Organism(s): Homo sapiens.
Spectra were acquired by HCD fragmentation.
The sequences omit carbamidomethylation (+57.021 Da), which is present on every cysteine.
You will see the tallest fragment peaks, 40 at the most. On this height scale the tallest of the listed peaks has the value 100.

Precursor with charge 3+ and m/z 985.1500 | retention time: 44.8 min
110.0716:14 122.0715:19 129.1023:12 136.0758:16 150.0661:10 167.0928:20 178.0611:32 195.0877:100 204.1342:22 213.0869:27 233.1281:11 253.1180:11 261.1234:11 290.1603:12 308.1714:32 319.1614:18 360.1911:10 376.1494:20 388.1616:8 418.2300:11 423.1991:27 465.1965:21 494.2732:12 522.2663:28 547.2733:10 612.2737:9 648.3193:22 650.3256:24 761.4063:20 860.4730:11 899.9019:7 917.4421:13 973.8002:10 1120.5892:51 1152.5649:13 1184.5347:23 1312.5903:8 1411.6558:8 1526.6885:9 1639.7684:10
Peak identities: {"Imm-H": 110.0716, "y1-H2O": 129.1023, "Imm-Y": 136.0758, "a2": 167.0928, "b2": 195.0877, "y2": 204.1342, "internal DP": 213.0869, "internal PY-CO": 233.1281, "internal PY": 261.1234, "b3-H2O": 290.1603, "b3": 308.1714, "y3": 319.1614, "internal PYV": 360.1911, "internal DPY": 376.1494, "y4": 418.2300, "b4": 423.1991, "a5": 494.2732, "b5": 522.2663, "y5": 547.2733, "internal PADRGD": 612.2737, "y6": 648.3193, "b6": 650.3256, "y7": 761.4063, "y8": 860.4730, "y10": 1120.5892, "y21²⁺": 1152.5649}
Candidate peptides:
- GHLDVQPADRGDGWLTDPYVLTEVDGK (confidence 0.99)
PTMs: none
Elemental formula: C130H197N35O44
Precursor mass error: +0.9 ppm
Share of listed intensity explained: 75%
Source protein: Beta-Ala-His dipeptidase (CNDP1, Q96KN2)
Position in protein: 131-157
Protein's organism: Homo sapiens
Precursor neutral mass: 2952.428 Da